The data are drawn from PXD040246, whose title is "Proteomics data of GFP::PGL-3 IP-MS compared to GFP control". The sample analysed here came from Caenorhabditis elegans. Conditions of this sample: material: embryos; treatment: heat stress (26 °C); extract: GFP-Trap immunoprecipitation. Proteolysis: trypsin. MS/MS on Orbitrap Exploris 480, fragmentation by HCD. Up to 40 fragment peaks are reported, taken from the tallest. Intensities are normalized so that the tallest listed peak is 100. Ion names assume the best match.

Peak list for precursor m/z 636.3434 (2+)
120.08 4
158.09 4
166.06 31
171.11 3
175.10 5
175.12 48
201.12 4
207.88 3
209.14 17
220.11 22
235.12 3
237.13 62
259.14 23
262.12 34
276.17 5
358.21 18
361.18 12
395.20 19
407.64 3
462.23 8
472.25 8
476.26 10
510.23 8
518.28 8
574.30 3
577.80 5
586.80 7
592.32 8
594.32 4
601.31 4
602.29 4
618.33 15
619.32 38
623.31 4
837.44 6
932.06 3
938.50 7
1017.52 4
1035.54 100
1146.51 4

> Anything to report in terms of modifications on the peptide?
Yes - deamidation on N8.

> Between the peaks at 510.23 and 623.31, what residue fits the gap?
A difference of 113.08 is observed; it matches leucine or isoleucine (L/I), residue mass 113.08.

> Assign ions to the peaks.
y1 at 175.12, y3 at 395.20, y4 at 510.23, y5 at 623.31, y7 at 837.44, y8 at 938.50, y9 at 1035.54, y9^2 at 518.28, y10^2 at 586.80, b2 at 237.13, y1-17 at 158.09, y10-18^2 at 577.80, a2 at 209.14, internal-HP at 235.12

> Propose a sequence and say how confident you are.
VHPTTIIN[Deamidated]GYR
Estimated probability: 0.99
Also possible: nothing close